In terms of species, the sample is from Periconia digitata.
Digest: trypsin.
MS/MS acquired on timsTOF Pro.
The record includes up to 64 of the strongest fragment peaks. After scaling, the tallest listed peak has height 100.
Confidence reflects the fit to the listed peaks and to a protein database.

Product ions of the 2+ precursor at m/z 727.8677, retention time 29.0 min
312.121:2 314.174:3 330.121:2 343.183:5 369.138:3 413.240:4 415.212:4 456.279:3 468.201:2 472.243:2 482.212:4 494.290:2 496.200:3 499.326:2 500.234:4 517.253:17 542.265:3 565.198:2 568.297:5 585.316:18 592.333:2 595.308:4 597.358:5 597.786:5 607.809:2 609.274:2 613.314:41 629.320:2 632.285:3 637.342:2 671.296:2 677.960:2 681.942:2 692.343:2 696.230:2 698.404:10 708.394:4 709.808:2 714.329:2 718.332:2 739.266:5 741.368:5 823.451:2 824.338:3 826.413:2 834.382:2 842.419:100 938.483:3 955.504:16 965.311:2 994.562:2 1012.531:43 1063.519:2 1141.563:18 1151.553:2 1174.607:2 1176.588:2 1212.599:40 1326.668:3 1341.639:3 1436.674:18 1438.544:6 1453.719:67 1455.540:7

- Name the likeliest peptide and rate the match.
  LEAEGILPDPDASK, firm

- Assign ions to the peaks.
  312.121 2 none
314.174 3 b3
330.121 2 none
343.183 5 none
369.138 3 none
413.240 4 int. EGIL
415.212 4 none
456.279 3 none
468.201 2 none
472.243 2 none
482.212 4 b5-H2O
494.290 2 none
496.200 3 int. PDPDA
499.326 2 none
500.234 4 b5
517.253 17 y5
542.265 3 none
565.198 2 none
568.297 5 none
585.316 18 none
592.333 2 none
595.308 4 b6-H2O
597.358 5 none
597.786 5 none
607.809 2 none
609.274 2 none
613.314 41 b6
629.320 2 none
632.285 3 y6
637.342 2 none
671.296 2 none
677.960 2 none
681.942 2 none
692.343 2 none
696.230 2 none
698.404 10 none
708.394 4 b7-H2O
709.808 2 none
714.329 2 none
718.332 2 none
739.266 5 none
741.368 5 none
823.451 2 b8
824.338 3 none
826.413 2 none
834.382 2 none
842.419 100 y8
938.483 3 b9
955.504 16 y9
965.311 2 none
994.562 2 none
1012.531 43 y10
1063.519 2 none
1141.563 18 y11
1151.553 2 none
1174.607 2 none
1176.588 2 none
1212.599 40 y12
1326.668 3 none
1341.639 3 y13
1436.674 18 none
1438.544 6 none
1453.719 67 none
1455.540 7 none